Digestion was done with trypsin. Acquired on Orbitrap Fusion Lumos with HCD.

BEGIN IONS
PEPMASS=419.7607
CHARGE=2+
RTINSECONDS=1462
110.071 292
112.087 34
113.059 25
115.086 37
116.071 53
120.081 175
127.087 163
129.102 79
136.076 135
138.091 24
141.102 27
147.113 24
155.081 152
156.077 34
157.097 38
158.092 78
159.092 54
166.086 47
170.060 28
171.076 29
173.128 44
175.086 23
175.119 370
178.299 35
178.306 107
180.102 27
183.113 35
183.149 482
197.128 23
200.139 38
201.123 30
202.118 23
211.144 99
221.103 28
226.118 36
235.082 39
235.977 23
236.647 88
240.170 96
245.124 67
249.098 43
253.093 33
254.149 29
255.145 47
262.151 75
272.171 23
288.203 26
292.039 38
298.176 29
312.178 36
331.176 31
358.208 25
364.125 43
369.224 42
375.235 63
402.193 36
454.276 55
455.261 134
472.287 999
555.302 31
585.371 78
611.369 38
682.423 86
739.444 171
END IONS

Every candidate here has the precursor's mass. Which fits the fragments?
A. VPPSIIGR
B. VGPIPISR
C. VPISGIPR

Select B (VGPIPISR).

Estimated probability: 99%
Identified fragments: 175.119 = y1; 262.151 = y2; 375.235 = y3; 472.287 = y4; 236.647 = y4^2; 585.371 = y5; 682.423 = y6; 739.444 = y7; 157.097 = b2; 254.149 = b3; 158.092 = y1-NH3; 245.124 = y2-NH3; 358.208 = y3-NH3; 454.276 = y4-H2O; 455.261 = y4-NH3; 129.102 = a2; 127.087 = int(GP-CO); 155.081 = int(GP); 173.128 = int(IS-CO); 183.113 = int(IS-H2O); 183.149 = int(PI-CO); 201.123 = int(IS); 211.144 = int(PI); 298.176 = int(PIS); 112.087 = imm(R-NH3)